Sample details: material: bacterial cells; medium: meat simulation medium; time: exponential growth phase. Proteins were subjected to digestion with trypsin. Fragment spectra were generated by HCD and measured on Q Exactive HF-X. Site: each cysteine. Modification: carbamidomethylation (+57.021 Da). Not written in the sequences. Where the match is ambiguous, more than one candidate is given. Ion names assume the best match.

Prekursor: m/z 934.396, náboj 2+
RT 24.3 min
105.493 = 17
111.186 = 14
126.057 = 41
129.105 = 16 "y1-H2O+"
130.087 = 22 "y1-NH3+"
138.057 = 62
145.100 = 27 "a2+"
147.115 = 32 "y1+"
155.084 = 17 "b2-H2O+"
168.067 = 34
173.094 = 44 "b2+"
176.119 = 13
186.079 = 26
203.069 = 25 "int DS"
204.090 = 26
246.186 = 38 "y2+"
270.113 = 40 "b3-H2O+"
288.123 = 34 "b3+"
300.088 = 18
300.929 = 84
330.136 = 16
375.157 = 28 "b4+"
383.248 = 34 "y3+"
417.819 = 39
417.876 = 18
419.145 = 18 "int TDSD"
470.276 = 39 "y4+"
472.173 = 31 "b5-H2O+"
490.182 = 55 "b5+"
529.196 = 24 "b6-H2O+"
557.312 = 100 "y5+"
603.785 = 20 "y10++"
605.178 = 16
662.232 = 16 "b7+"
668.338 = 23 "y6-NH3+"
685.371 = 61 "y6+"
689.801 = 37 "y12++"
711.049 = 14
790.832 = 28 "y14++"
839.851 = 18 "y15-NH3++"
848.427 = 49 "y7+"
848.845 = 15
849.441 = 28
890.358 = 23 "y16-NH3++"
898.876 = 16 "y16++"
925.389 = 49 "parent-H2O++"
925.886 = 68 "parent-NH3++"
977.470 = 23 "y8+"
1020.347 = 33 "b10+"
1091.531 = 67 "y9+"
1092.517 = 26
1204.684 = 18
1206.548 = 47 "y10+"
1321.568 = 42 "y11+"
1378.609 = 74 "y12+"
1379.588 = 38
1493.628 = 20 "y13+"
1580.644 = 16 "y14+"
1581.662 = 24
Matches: {"ATDSDGN[+0.9840]DNEYQSSHVK": "firm, 99%"}
Modifications: deamidation on N7
Matched intensity: 70%
Taxon: Carnobacterium maltaromaticum
Observed mass: 1866.777 Da
Order taken from the database: none